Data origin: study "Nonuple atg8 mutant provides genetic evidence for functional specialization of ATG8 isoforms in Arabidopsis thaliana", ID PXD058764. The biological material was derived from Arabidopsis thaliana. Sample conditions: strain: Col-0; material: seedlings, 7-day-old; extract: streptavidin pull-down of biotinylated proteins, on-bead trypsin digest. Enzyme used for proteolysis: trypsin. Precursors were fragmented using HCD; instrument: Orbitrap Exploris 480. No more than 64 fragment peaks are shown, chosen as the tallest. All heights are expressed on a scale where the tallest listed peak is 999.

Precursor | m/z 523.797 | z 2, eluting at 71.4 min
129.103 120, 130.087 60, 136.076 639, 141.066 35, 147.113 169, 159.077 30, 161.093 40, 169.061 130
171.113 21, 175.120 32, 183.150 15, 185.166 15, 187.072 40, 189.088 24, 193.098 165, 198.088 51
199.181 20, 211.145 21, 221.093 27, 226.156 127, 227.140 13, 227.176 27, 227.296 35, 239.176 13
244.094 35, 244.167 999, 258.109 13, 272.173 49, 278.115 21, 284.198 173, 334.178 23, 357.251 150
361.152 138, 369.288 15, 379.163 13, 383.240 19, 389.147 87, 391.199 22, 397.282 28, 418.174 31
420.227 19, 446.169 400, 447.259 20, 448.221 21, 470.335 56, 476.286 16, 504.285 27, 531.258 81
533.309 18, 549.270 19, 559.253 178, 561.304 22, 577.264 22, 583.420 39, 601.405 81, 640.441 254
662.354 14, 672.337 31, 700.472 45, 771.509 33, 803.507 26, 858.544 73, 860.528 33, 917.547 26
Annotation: y_1 (147.113) | y_2 (244.167) | y_3 (357.251) | y_4 (470.335) | y_5 (583.420) | y_6 (640.441) | y_7 (803.507) | y_8 (860.528) | y_9 (917.547) | b_2 (187.072) | b_3 (244.094) | b_6 (577.264) | y_1-H2O (129.103) | y_1-NH3 (130.087) | y_2-H2O (226.156) | y_2-NH3 (227.140) | b_2-H2O (169.061) | b_4-H2O (389.147) | b_5-H2O (446.169) | b_6-H2O (559.253) | b_7-H2O (672.337) | a_2 (159.077) | a_6 (549.270) | int GL (171.113) | int IP-CO (183.150) | int GY-CO (193.098) | int LI-CO (199.181) | int IP (211.145) | int GY (221.093) | int LI (227.176) | int GGY (278.115) | int GLI (284.198) | int YGL (334.178) | int GYGL (391.199) | int GLII (397.282) | int YGLI (447.259) | imm Y (136.076)
Possible identities: {"EGGYGLIIPK": "99%"}
Modifications: none
Calculated monoisotopic mass: 1045.5808 Da
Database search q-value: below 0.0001
Residues the ladder does not order: none